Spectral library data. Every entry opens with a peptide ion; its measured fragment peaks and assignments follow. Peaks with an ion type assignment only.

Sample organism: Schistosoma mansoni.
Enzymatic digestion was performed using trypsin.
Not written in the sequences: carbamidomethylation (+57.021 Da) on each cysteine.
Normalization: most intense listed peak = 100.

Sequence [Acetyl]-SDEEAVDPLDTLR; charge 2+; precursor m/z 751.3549
* {175.119, 5} y1
* {217.082, 2} a2
* {227.066, 13} b2-H2O
* {241.082, 2} int EE-H2O
* {245.077, 24} b2
* {259.092, 5} int EE
* {288.203, 2} y2
* {312.119, 1} int EEA-H2O
* {326.170, 2} int DPL
* {330.129, 1} int EEA
* {346.124, 2} a3
* {356.109, 6} b3-H2O
* {374.119, 25} b3
* {389.250, 10} y3
* {445.157, 1} int DEEA
* {485.151, 5} b4-H2O
* {503.161, 23} b4
* {504.277, 3} y4
* {556.191, 2} b5-H2O
* {574.199, 7} b5
* {696.404, 2} y6-H2O
* {697.389, 2} y6-NH3
* {714.414, 100} y6
* {811.431, 1} y7-H2O
* {829.440, 31} y7
* {928.510, 17} y8
* {999.545, 19} y9
* {1128.587, 7} y10
Confidence: 0.99

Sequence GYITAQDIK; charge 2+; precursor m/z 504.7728
* {74.061, 3} imm T
* {84.045, 4} imm Q-NH3
* {84.082, 9} imm K-NH3
* {86.097, 100} imm L/I
* {101.071, 5} imm Q
* {129.103, 12} y1-H2O
* {130.086, 5} y1-NH3
* {136.076, 36} imm Y
* {147.113, 11} y1
* {173.092, 3} int TA
* {187.144, 6} int IT-CO
* {193.097, 61} a2
* {200.104, 3} int AQ
* {215.139, 6} int IT
* {221.092, 20} b2
* {244.093, 9} int QD
* {260.197, 19} y2
* {301.150, 2} int TAQ
* {315.130, 9} int AQD
* {357.178, 2} int QDI
* {375.224, 7} y3
* {416.178, 16} int TAQD
* {485.271, 2} y4-H2O
* {486.257, 5} y4-NH3
* {574.320, 22} y5
* {675.368, 64} y6
* {788.452, 15} y7
Confidence: 0.99

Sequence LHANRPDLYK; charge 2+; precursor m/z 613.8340
* {86.097, 33} imm L/I
* {110.071, 100} imm H
* {129.102, 55} y1-H2O
* {130.086, 26} y1-NH3
* {136.076, 27} imm Y
* {147.113, 38} y1
* {223.155, 18} a2
* {251.149, 32} b2
* {310.175, 8} y2
* {804.412, 45} b7
* {976.523, 37} y8
* {1113.578, 27} y9
Confidence: 0.99